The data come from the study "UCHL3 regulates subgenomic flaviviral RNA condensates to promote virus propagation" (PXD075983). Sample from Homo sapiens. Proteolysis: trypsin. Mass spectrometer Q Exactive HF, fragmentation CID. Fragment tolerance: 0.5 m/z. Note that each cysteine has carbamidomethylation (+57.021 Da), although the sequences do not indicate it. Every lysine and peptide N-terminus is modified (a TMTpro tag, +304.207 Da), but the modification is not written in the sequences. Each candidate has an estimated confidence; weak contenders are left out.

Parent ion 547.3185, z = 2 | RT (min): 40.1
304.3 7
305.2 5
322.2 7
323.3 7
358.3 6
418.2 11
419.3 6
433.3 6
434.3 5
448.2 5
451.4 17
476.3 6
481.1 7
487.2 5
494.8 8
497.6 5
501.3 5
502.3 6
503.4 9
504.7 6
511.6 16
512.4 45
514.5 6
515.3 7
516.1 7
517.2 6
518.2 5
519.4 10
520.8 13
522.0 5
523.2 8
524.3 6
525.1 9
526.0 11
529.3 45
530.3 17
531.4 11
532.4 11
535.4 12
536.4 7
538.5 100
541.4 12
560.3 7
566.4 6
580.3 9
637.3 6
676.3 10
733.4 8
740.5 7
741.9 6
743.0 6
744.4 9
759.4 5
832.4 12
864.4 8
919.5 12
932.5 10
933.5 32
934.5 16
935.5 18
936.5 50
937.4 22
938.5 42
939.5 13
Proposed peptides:
  LNNSVSR | confident
Modifications: only the fixed ones
Precursor error: +1.1 ppm
Bonds covered: 6 of 6
Neutral mass: 1092.622 Da
Peak identities:
418.2: b_1
448.2: y_4
515.3: b_2-NH3
532.4: b_2
538.5: prec-H2O++
676.3: y_6
733.4: b_4
832.4: b_5
919.5: b_6